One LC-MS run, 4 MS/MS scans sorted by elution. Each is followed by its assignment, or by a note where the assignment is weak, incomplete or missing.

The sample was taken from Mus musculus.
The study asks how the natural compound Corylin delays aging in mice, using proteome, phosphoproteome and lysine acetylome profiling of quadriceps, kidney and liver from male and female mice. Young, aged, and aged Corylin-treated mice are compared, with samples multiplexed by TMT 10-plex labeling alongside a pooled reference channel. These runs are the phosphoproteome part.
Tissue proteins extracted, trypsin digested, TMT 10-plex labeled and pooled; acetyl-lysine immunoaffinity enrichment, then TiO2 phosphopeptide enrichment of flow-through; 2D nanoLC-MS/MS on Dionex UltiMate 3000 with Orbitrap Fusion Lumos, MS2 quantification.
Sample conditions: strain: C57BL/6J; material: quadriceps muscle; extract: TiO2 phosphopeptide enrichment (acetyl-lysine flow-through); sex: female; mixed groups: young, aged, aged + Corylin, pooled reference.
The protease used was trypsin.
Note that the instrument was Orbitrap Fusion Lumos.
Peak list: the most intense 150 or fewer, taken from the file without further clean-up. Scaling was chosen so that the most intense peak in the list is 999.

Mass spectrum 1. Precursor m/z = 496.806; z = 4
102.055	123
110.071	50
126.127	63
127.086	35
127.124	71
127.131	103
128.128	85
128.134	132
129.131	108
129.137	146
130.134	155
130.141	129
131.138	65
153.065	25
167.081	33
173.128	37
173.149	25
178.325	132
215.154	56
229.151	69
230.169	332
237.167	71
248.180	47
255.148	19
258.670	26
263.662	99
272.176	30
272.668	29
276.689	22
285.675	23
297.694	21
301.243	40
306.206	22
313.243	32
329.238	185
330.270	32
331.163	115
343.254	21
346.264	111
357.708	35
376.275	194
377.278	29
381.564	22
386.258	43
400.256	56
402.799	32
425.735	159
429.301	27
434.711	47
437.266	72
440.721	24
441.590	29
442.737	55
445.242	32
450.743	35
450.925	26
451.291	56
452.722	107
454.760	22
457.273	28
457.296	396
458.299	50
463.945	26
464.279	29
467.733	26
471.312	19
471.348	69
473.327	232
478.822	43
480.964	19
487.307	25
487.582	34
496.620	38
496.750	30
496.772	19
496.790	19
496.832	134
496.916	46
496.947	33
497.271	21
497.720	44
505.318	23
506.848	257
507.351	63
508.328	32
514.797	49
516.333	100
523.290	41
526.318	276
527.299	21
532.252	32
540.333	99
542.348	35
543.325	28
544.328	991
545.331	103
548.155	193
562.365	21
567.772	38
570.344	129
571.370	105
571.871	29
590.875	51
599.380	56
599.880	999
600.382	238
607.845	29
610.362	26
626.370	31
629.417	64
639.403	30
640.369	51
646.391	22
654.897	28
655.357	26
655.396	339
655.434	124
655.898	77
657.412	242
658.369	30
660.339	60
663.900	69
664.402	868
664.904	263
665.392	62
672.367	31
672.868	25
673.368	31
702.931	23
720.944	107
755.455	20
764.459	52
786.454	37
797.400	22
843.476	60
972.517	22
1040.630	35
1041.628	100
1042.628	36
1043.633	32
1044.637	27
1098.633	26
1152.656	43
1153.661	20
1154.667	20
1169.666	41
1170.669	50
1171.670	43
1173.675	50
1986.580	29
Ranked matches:
1. [+229.1629]-VQSLEGEK[+229.1629]LS[-18.0106]PK[+229.1629] (fairly high)
Modifications: a TMT 6/10/11-plex tag on the N-terminus, a TMT 6/10/11-plex tag on K8, dehydration on S10 and a TMT 6/10/11-plex tag on K12; Protein: Microtubule-associated protein 1B (Map1b, P14873); Taxon: Mus musculus; Observed mass: 1983.195 Da
Labelled peaks: 599.880 = y7++, 544.328 = b3, 664.402 = y8++, 457.296 = b2, 655.396 = y8-H2O++, 230.169 = intact tag, 526.318 = b3-H2O, 664.904 = y8++ M+1, 506.848 = y5++, 657.412 = b4, 600.382 = y7++ M+1, 473.327 = y2, 376.275 = y1, 329.238 = b1, 130.134 = reporter, 129.137 = reporter, 128.134 = reporter, 130.141 = reporter, 655.434 = y4, 102.055 = imm(E), 129.131 = reporter, 720.944 = y9++, 571.370 = y6++, 545.331 = b3 M+1, 127.131 = reporter, 516.333 = a3, 128.128 = reporter, 655.898 = y8-H2O++ M+1, 127.124 = reporter, 237.167 = y2++, 471.348 = internal K[+229.1629]L, 131.138 = reporter, 629.417 = a4, 507.351 = y5++ M+1, 126.127 = reporter, 665.392 = b8++, 843.476 = b6, 400.256 = y7+++, 764.459 = y10++, 590.875 = y7-H2O++, 458.299 = b2 M+1, 301.243 = a1, 786.454 = b5, 542.348 = y3, 167.081 = internal S[-18.0106]P, 673.368 = internal EGEK[+229.1629], 639.403 = b4-H2O, 571.871 = y6++ M+1, 377.278 = y1 M+1, 429.301 = a2, 487.307 = internal EK[+229.1629], 972.517 = b7, 562.365 = y6-H2O++, 527.299 = b3-NH3, 755.455 = y10-H2O++, 480.964 = y9+++

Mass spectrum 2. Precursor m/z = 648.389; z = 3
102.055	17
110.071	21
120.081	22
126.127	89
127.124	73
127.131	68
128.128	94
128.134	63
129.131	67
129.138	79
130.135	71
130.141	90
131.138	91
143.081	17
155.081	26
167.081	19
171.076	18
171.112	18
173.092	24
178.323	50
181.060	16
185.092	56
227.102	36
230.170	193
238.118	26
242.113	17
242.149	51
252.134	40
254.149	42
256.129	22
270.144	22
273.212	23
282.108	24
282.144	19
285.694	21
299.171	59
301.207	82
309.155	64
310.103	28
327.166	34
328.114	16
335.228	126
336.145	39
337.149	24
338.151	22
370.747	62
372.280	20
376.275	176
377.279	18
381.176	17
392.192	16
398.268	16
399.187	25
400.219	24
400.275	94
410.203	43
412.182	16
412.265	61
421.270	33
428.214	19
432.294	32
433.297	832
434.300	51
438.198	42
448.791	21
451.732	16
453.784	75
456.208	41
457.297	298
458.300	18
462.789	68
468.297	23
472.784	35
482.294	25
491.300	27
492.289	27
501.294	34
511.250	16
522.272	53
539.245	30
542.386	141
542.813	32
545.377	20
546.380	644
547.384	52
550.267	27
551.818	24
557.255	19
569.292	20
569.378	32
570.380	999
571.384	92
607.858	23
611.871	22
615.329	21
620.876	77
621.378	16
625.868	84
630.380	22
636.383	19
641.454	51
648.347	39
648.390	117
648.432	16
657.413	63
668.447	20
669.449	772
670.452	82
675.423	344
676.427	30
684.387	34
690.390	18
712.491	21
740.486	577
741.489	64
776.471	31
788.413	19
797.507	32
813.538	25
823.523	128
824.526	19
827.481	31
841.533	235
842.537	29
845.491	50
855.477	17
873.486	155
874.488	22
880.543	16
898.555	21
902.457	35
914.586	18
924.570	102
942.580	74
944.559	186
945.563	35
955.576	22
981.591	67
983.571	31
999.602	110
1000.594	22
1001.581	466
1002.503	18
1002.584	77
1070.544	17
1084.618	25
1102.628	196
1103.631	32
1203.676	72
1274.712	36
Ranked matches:
1. [+229.1629]-AVGIVATTGVS[-18.0106]TEIGK[+229.1629] (fairly high)
Modifications: a TMT 6/10/11-plex tag on the N-terminus, dehydration on S11 and a TMT 6/10/11-plex tag on K16; Protein: Sarcoplasmic/endoplasmic reticulum calcium ATPase 1 (Atp2a1, Q8R429); Taxon: Mus musculus; Observed mass: 1942.145 Da
Labelled peaks: 570.380 = b4, 433.297 = y2, 669.449 = b5, 546.380 = y3, 740.486 = b6, 1001.581 = y8, 675.423 = y4, 457.297 = b3, 841.533 = b7, 1102.628 = y9, 230.170 = intact tag, 944.559 = y7, 376.275 = y1, 542.386 = a4, 823.523 = b7-H2O, 648.390 = precursor+++, 999.602 = b9, 924.570 = b8-H2O, 128.128 = reporter, 400.275 = b2, 571.384 = b4 M+1, 131.138 = reporter, 130.141 = reporter, 126.127 = reporter, 301.207 = b1, 670.452 = b5 M+1, 129.138 = reporter, 1002.584 = y8 M+1, 942.580 = b8, 127.124 = reporter, 1203.676 = y10, 130.135 = reporter, 127.131 = reporter, 981.591 = b9-H2O, 129.131 = reporter, 741.489 = b6 M+1, 128.134 = reporter, 657.413 = y4-H2O, 547.384 = y3 M+1, 641.454 = a5, 434.300 = y2 M+1, 845.491 = y6, 252.134 = internal VS[-18.0106]T-H2O, 1274.712 = y11, 472.784 = y7++, 945.563 = y7 M+1, 501.294 = y8++, 327.166 = internal TGVS[-18.0106], 1103.631 = y9 M+1, 542.813 = y9-H2O++, 827.481 = y6-H2O, 983.571 = y8-H2O, 776.471 = y5, 676.427 = y4 M+1, 842.537 = b7 M+1, 492.289 = y8-H2O++, 155.081 = internal AT-H2O, 399.187 = internal VS[-18.0106]TE, 813.538 = a7, 1084.618 = y9-H2O, 551.818 = y9++, 173.092 = internal AT, 273.212 = a1, 270.144 = internal VS[-18.0106]T, 712.491 = a6, 372.280 = a2, 824.526 = b7-H2O M+1, 377.279 = y1 M+1, 171.076 = internal S[-18.0106]T, 171.112 = internal GI, 458.300 = b3 M+1, 914.586 = a8, 102.055 = imm(E), 143.081 = internal S[-18.0106]T-CO

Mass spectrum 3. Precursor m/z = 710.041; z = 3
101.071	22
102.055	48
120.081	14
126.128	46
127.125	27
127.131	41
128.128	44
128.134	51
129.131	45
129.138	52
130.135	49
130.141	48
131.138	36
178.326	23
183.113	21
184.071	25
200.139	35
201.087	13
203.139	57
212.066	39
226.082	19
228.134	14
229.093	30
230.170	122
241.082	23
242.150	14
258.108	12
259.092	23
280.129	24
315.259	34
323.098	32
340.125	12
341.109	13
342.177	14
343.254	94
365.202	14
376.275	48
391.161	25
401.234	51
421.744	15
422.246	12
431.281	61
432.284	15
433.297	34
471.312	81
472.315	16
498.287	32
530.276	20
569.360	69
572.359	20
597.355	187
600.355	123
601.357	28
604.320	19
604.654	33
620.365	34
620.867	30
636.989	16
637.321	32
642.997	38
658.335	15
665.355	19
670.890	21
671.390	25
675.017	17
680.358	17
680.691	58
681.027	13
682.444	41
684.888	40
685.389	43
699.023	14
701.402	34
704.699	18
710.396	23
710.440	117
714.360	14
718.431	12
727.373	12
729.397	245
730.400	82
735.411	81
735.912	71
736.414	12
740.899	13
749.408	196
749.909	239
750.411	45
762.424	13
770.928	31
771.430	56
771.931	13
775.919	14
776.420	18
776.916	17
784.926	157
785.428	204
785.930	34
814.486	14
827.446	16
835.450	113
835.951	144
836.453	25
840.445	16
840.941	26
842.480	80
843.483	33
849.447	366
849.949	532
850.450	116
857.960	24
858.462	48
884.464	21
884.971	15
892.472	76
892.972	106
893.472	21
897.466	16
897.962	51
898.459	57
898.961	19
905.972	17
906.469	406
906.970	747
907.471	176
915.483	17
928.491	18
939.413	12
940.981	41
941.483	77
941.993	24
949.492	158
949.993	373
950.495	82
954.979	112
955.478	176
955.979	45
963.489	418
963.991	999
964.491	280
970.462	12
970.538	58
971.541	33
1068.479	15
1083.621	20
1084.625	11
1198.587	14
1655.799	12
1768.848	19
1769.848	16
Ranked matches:
1. [+229.1629]-LQEEIQLREEAENNLA (high)
Modifications: a TMT 6/10/11-plex tag on the N-terminus; Protein: Desmin (Des, P31001); Taxon: Mus musculus; Observed mass: 2127.101 Da; Termini: one end was not made by the enzyme
Labelled peaks: 906.970 = b13++ M+1, 849.949 = b12++ M+1, 963.489 = b14++, 906.469 = b13++, 849.447 = b12++, 729.397 = b4, 749.909 = b10++ M+1, 785.428 = b11++ M+1, 749.408 = b10++, 907.471 = b13++ M+2, 955.478 = b14-NH3++ M+1, 784.926 = b11++, 600.355 = b3, 230.170 = intact tag, 850.450 = b12++ M+2, 954.979 = b14-NH3++, 343.254 = b1, 730.400 = b4 M+1, 471.312 = b2, 842.480 = b5, 970.538 = b6, 898.459 = b13-NH3++ M+1, 203.139 = y2, 129.138 = reporter, 897.962 = b13-NH3++, 128.134 = reporter, 130.135 = reporter, 102.055 = imm(E), 130.141 = reporter, 126.128 = reporter, 750.411 = b10++ M+2, 129.131 = reporter, 955.979 = b14-NH3++ M+2, 128.128 = reporter, 685.389 = b9++ M+1, 127.131 = reporter, 684.888 = b9++, 131.138 = reporter, 701.402 = a4, 315.259 = a1, 620.365 = b8++, 785.930 = b11++ M+2, 843.483 = b5 M+1, 971.541 = b6 M+1, 620.867 = b8++ M+1, 601.357 = b3 M+1, 127.125 = reporter, 840.941 = b12-NH3++, 101.071 = imm(Q), 572.359 = a3, 1083.621 = b7, 898.961 = b13-NH3++ M+2, 776.420 = b11-NH3++, 776.916 = b11-NH3++ M+1, 472.315 = b2 M+1, 840.445 = b12-H2O++, 897.466 = b13-H2O++, 775.919 = b11-H2O++, 814.486 = a5, 342.177 = internal NNL, 740.899 = b10-NH3++, 1084.625 = b7 M+1

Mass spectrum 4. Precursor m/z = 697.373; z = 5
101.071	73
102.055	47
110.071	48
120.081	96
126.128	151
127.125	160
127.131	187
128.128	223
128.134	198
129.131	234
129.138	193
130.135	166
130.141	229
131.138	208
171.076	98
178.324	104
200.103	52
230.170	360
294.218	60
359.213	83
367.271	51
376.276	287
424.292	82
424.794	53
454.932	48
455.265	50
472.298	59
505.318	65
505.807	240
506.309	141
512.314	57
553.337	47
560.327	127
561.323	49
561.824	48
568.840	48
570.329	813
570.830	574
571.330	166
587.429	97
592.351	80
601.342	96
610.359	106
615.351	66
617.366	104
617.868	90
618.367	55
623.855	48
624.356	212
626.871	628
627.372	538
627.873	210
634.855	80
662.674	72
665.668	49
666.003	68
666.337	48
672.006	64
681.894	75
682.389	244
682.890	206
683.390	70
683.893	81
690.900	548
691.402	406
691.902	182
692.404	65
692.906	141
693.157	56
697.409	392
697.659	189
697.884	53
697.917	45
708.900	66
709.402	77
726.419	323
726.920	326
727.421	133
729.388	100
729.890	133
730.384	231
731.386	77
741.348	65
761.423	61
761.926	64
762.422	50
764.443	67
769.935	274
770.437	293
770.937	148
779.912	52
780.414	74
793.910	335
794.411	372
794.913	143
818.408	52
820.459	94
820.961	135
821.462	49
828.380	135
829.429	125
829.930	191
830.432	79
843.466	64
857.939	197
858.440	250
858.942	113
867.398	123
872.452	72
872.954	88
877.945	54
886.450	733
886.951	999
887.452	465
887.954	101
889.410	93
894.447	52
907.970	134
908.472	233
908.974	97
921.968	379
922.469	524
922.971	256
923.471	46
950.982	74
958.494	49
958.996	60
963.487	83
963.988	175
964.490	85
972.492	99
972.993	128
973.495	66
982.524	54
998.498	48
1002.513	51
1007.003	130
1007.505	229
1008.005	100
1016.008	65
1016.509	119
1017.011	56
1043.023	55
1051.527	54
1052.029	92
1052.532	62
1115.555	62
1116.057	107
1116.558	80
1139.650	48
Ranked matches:
1. [+229.1629]-ELEEISERLEEASGATSAQIEMNK[+229.1629]K[+229.1629] with an M+3 precursor (low)
2. [+229.1629]-ELEEISERLEEASGATSAQ[+0.9840]IEMNK[+229.1629]K[+229.1629] with an M+2 precursor (very low)
3. [+229.1629]-ELEEISERLEEASGATSAQIEMN[+0.9840]K[+229.1629]K[+229.1629] with an M+2 precursor (very low)
Protein: Myosin, heavy polypeptide 13, skeletal muscle (Myh13, B1AR69); Taxon: Mus musculus; Observed mass: 3481.829 Da (M+3 peak)
Labelled peaks (first sequence): 794.411 = b11++ M+1, 230.170 = intact tag, 793.910 = b11++, 376.276 = y1, 129.131 = reporter, 730.384 = b4, 130.141 = reporter, 128.128 = reporter, 131.138 = reporter, 128.134 = reporter, 129.138 = reporter, 829.930 = b12++ M+1, 127.131 = reporter, 130.135 = reporter, 127.125 = reporter, 126.128 = reporter, 794.913 = b11++ M+2, 729.890 = b10++ M+1, 560.327 = y11+++, 829.429 = b12++, 729.388 = b10++, 601.342 = b3, 359.213 = b1, 424.292 = y3++, 830.432 = b12++ M+2, 731.386 = b4 M+1, 101.071 = imm(Q), 843.466 = b5, 472.298 = b2, 424.794 = y3++ M+1, 367.271 = y2++, 102.055 = imm(E)